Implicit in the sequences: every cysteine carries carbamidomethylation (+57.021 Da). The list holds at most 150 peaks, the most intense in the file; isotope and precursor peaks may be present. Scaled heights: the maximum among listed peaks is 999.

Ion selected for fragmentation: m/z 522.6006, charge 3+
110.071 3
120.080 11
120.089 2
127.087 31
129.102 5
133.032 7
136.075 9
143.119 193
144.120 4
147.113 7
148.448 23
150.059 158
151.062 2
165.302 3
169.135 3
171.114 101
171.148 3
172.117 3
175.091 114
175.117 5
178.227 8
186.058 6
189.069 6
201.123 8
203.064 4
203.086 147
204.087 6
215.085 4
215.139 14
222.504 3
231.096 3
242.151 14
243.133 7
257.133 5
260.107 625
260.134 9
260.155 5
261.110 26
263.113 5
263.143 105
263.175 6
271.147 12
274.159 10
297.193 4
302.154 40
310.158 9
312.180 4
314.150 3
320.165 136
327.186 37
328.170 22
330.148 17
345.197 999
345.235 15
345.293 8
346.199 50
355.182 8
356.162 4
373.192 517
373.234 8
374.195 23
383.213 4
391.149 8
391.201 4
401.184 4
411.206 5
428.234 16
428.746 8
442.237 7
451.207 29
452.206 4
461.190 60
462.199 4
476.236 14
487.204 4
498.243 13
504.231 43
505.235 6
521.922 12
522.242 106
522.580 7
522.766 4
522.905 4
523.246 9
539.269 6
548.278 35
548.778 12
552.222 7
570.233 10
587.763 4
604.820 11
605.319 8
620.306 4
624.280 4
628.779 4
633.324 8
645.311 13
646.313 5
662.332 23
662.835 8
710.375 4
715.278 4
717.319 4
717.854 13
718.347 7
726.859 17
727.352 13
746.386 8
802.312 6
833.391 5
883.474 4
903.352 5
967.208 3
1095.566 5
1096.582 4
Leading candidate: IEDLPDHIEVNSGK
Match probability: 90%
Matched intensity: 4%; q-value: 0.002; Neutral mass: 1564.780 Da
What each peak is: y1 +K at 147.11 | y6 at 633.32 | y8 +HI at 883.47 | y8^2+ at 442.24 | y10^2+ +PD at 548.28 | y11^2+ +L at 604.82 | y12^2+ +D at 662.33 | y13^2+ +E at 726.86 | b2 +IE at 243.13 | y1-H2O at 129.10 | y10-H2O^2+ at 539.27 | y13-H2O^2+ at 717.85 | a2 at 215.14 | immonium H at 110.07 | y10^2+ isotope at 548.78 | y11^2+ isotope at 605.32 | y12^2+ isotope at 662.84

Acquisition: Proteins were cut into peptides with trypsin. Acquired on Orbitrap Fusion Lumos with HCD.